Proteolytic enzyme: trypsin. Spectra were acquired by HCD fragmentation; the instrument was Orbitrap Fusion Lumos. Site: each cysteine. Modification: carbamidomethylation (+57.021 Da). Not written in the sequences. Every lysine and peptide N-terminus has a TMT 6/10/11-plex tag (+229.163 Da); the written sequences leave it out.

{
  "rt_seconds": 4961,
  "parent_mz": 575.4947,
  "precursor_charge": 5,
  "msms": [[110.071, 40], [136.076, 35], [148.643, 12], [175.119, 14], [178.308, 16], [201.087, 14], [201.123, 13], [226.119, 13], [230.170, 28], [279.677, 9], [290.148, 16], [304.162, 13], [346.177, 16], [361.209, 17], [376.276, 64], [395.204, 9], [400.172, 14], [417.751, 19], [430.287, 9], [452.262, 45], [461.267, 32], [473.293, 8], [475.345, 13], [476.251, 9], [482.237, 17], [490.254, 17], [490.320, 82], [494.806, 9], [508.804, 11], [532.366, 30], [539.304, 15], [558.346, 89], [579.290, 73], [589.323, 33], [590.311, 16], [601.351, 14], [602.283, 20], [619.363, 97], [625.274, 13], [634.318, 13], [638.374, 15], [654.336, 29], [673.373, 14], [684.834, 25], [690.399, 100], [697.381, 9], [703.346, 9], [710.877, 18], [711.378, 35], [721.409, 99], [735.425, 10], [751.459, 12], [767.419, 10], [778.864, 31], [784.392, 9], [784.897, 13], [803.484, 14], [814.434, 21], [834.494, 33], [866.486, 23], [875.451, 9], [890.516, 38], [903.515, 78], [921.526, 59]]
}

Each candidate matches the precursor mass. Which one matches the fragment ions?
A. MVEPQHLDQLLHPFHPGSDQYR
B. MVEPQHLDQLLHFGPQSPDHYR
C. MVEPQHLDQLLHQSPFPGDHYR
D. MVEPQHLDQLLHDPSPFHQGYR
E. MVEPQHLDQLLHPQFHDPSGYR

E = MVEPQHLDQLLHPQFHDPSGYR. Matched b and y ions by option: 10 for A, 10 for B, 10 for C, 12 for D and 14 for E.

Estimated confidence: high
Matched peaks: 175.12 (y1), 395.20 (y3), 482.24 (y4), 579.29 (y5), 290.15 (y5++), 602.28 (y10++), 361.21 (b1), 589.32 (b3), 814.43 (b5), 476.25 (b6++), 590.31 (b8++), 654.34 (b9++), 710.88 (b10++), 767.42 (b11++), 625.27 (int PQFHD), 110.07 (H immonium), 136.08 (Y immonium), 230.17 (tag ion)
Likely co-fragmented peptide: SLQYLSLAENK/3 at m/z 575.34, with 376.28 (y1), 430.29 (b2), 490.32 (y2), 558.35 (b3), 619.36 (y3), 690.40 (y4), 721.41 (b4), 803.48 (y5), 834.49 (b5), 890.52 (y6), 921.53 (b6)